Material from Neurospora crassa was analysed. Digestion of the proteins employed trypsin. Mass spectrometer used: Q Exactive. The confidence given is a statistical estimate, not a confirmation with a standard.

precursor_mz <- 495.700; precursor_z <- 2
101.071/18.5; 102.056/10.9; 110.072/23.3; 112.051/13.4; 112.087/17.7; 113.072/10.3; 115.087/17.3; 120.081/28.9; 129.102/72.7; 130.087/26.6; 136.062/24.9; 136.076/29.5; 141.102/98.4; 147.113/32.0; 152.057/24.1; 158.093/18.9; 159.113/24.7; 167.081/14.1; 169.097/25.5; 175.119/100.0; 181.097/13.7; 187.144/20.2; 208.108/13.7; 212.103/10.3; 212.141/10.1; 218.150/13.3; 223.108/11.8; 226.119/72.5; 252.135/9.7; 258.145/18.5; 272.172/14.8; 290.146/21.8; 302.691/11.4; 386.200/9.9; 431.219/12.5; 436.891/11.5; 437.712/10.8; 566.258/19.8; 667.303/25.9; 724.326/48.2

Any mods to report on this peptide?
Yes, phosphorylation on S1.

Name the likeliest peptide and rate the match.
1. S(+79.97)VGTFEDR [99%]

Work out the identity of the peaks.
* 102.056 = imm. E
* 112.087 = imm. R-NH3
* 120.081 = imm. F
* 158.093 = y1-NH3
* 169.097 = b2-H3PO4
* 175.119 = y1
* 226.119 = b3-H3PO4
* 258.145 = int VGT
* 290.146 = y2
* 566.258 = y4
* 667.303 = y5
* 724.326 = y6

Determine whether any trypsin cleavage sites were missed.
Missed cleavages: none.

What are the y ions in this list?
y1, y2, y4, y5 and y6.

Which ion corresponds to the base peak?
The annotation at m/z 175.119 is y1, which stands for the last residue (R), charge 1+.